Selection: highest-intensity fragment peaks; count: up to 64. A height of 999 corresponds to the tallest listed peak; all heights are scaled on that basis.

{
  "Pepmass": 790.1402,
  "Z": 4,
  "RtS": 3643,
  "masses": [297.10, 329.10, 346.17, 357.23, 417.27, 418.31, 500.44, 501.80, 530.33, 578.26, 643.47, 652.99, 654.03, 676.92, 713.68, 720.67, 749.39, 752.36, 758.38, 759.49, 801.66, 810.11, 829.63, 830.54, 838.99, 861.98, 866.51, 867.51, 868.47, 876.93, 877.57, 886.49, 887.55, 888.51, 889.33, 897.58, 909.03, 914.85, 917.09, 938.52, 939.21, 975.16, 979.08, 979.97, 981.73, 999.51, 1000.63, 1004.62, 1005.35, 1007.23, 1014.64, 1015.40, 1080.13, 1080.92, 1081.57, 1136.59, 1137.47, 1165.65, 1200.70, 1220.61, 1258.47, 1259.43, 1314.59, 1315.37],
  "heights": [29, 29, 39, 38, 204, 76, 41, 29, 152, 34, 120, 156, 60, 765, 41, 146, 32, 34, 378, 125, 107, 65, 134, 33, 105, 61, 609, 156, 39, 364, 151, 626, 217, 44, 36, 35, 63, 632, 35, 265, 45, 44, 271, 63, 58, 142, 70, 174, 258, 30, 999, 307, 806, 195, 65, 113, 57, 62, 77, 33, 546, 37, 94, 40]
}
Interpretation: ENGFEHPS[+27.9949]EVQHQALPQAMLGADILAQAK
Confidence in the match: 0.40
Alternative assignments: [+27.9949]-ENGFEHPSEVQHQALPQAMLGADILAQAK (prob. 0.25)
Assigned peaks, assuming the first: 329.10 is y3-NH3+ | 346.17 is y3+ | 417.27 is y4+ | 418.31 is y4+ M+1 | 500.44 is y10++ | 530.33 is y5+ | 643.47 is y6+ | 652.99 is b17+++ | 676.92 is b18+++ | 720.67 is b19+++ | 758.38 is y7+ | 759.49 is y7+ M+1 | 829.63 is y8+ | 830.54 is y8+ M+1 | 866.51 is b15++ | 876.93 is b24+++ | 886.49 is y9+ | 887.55 is y9+ M+1 | 914.85 is b16++ | 938.52 is y18++ | 979.08 is b17++ | 999.51 is y10+ | 1000.63 is y10+ M+1 | 1014.64 is b18++ | 1080.13 is b19++ | 1136.59 is b20++ | 1200.70 is b22++ | 1258.47 is b23++ | 1314.59 is b24++

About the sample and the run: Species of origin: Trypanosoma cruzi Dm28c. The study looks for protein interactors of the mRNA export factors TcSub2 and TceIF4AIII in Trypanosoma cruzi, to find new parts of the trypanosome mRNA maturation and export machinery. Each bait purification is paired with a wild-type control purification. Affinity-purified proteins were run into 4–12% NuPAGE gel, silver-stained, excised and digested in-gel with trypsin; peptides were analysed by nano LC-MS/MS on C18 with an Orbitrap (data-dependent CID). Sample details: strain: Dm28c; treatment: pull-down bait TcSub2. Enzyme: trypsin. The experiment used LTQ Orbitrap XL ETD as its mass spectrometer. MS2 resolution: low (0.5 m/z tolerance).